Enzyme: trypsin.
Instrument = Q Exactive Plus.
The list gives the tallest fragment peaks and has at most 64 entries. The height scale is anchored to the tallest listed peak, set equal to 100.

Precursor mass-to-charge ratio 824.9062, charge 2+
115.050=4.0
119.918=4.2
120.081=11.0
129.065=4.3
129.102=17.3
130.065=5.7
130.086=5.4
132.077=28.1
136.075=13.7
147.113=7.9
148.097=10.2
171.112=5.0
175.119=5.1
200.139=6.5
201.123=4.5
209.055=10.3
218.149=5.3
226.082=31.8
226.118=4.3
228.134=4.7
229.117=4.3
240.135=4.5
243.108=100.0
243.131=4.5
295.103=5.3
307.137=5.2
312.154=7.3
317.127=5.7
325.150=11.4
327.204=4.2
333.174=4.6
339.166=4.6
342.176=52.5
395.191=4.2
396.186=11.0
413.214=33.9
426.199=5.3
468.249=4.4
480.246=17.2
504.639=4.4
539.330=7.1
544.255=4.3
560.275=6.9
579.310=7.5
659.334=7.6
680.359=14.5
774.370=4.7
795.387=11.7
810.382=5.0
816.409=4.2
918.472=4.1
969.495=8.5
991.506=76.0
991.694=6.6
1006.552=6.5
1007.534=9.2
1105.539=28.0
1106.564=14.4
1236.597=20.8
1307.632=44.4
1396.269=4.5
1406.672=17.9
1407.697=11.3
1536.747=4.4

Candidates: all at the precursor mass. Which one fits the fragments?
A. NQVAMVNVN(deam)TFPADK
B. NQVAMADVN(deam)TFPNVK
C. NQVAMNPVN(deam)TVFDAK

(C)

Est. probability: 0.99
Marked peaks:
mz,ion
120.081,imm F
129.102,y1-H2O
130.086,y1-NH3
147.113,y1
171.112,int(VA)
200.139,y2-H2O
201.123,y2-NH3
218.149,y2
226.082,b2-NH3
228.134,int(QV)
243.108,b2
312.154,int(PVN(deam))
317.127,int(AMN)
325.150,b3-NH3
333.174,y3
342.176,b3
396.186,b4-NH3
413.214,b4
426.199,int(NPVN(deam))
480.246,y4
544.255,b5
579.310,y5
659.334,int(PVN(deam)TVF)
680.359,y6
795.387,y7
991.506,y9
1105.539,y10
1236.597,y11
1307.632,y12
1406.672,y13